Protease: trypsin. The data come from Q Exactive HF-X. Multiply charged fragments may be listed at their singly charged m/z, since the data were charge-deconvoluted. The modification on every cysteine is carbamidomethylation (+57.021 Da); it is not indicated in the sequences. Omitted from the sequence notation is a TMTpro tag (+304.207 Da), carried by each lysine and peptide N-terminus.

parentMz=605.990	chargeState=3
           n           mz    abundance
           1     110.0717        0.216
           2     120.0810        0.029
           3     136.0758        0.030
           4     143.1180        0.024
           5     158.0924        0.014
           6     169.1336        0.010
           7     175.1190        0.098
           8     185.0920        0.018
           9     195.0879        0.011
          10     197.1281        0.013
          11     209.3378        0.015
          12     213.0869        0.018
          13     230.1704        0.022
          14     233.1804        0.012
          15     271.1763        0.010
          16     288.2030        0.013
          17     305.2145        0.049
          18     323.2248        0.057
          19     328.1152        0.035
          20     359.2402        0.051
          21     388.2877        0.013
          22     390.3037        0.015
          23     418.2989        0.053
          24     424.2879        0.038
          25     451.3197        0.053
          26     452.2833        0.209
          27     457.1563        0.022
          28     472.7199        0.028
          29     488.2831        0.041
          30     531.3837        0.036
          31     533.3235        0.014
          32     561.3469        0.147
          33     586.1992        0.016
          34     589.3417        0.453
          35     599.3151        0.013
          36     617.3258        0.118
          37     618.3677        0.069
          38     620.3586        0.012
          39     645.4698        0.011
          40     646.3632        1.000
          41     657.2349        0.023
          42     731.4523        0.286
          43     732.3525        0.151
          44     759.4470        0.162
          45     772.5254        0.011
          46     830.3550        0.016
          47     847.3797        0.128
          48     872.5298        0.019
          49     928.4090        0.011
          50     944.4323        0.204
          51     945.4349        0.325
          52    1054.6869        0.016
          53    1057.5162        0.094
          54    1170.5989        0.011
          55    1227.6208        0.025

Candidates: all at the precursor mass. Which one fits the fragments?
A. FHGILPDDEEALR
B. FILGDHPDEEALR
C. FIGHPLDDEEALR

The answer is A, FHGILPDDEEALR. Counting the matched b and y ions gives 17 for A, 7 for B and 10 for C.

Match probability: 99%
Identified fragments:
ion	m/z
immonium H	110.0717
immonium F	120.0810
y1-NH3	158.0924
y1	175.1190
int(PD-CO)	185.0920
int(HG)	195.0879
int(PD)	213.0869
y2-NH3	271.1763
y2	288.2030
intact tag	305.2145
int(PDD)	328.1152
y3	359.2402
a1	424.2879
b1	452.2833
int(PDDE)	457.1563
y8++	472.7199
y4	488.2831
a2	561.3469
int(PDDEE)	586.1992
b2	589.3417
y5-H2O	599.3151
y5	617.3258
a3	618.3677
b3	646.3632
int(PDDEEA)	657.2349
a4	731.4523
y6	732.3525
b4	759.4470
y7-NH3	830.3550
y7	847.3797
b5	872.5298
y8	944.4323
y9	1057.5162
y10	1170.5989
y11	1227.6208